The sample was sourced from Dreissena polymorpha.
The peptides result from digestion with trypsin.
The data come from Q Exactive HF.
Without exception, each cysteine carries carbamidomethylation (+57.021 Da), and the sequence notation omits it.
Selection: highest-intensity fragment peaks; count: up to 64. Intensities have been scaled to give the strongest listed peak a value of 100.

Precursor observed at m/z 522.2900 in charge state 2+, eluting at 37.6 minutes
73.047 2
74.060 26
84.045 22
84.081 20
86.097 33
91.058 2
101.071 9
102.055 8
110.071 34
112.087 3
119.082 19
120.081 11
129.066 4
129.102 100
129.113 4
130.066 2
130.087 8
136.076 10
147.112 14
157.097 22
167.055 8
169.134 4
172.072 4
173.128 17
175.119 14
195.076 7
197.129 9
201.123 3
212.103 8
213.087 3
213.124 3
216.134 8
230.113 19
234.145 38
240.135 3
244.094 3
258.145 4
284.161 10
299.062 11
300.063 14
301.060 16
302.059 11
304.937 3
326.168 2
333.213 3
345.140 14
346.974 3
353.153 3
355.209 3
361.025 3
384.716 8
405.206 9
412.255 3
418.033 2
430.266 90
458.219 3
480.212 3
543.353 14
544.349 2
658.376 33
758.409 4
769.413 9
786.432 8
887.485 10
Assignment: GVTQDIPVSK
Assignment confidence: 99%
Elemental formula: C45H78N12O16
Calculated mass: 1042.5659 Da
Precursor mass error: -0.4 ppm
Intensity explained: 72%
Backbone bonds with an ion: 8 of 9
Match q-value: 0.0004
Organism: Dreissena polymorpha
Residues whose order the peaks leave open: G1-V2
What each peak is:
73.047 2 none
74.060 26 T immonium
84.045 22 Q-NH3 immonium
84.081 20 K-NH3 immonium
86.097 33 L/I immonium
91.058 2 none
101.071 9 Q immonium
102.055 8 none
110.071 34 none
112.087 3 none
119.082 19 none
120.081 11 none
129.066 4 none
129.102 100 a2
129.113 4 none
130.066 2 none
130.087 8 y1-NH3
136.076 10 none
147.112 14 y1
157.097 22 b2
167.055 8 none
169.134 4 internal-PV-CO
172.072 4 none
173.128 17 internal-VT-CO
175.119 14 none
195.076 7 none
197.129 9 internal-PV
201.123 3 internal-VT
212.103 8 internal-TQ-H2O
213.087 3 none
213.124 3 none
216.134 8 y2-H2O
230.113 19 internal-TQ
234.145 38 y2
240.135 3 b3-H2O
244.094 3 internal-QD
258.145 4 b3
284.161 10 internal-PVS
299.062 11 none
300.063 14 none
301.060 16 none
302.059 11 none
304.937 3 none
326.168 2 internal-DIP
333.213 3 y3
345.140 14 internal-TQD
346.974 3 none
353.153 3 none
355.209 3 none
361.025 3 none
384.716 8 y7-H2O++
405.206 9 none
412.255 3 y4-H2O
418.033 2 none
430.266 90 y4
458.219 3 none
480.212 3 none
543.353 14 y5
544.349 2 none
658.376 33 y6
758.409 4 none
769.413 9 y7-NH3
786.432 8 y7
887.485 10 y8